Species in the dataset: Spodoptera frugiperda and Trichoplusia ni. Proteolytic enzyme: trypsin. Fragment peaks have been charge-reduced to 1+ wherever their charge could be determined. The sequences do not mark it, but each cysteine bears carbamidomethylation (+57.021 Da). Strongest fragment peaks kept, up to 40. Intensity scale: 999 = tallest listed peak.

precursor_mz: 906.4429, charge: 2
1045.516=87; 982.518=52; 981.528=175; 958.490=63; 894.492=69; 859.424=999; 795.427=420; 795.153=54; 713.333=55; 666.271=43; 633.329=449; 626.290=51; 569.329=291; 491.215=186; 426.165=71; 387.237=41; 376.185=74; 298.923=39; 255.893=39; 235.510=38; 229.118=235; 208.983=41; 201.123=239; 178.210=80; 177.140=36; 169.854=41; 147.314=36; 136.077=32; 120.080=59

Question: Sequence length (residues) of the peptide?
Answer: It has 15 residues.

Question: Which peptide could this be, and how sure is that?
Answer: DLFDYLSVPEPEM[+15.9949]LK
Confidence in the match: 99%

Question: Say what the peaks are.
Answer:
* 859.424 = y7
* 633.329 = y5
* 795.427 = y7-CH4SO
* 569.329 = y5-CH4SO
* 201.123 = a2
* 229.118 = b2
* 491.215 = b4
* 981.528 = y9-CH4SO
* 1045.516 = y9
* 376.185 = b3
* 426.165 = internal FDY
* 894.492 = y8-CH4SO
* 958.490 = y8
* 120.080 = immonium F
* 136.077 = immonium Y

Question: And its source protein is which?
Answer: Uncharacterized protein LOC113501748 (LOC113501748, A0A7E5WF29, Trichoplusia ni), residues 115 to 129.

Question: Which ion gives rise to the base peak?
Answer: What appears at m/z 859.424 is y7, namely the last 7 residues (PEPEMLK), charge 1+.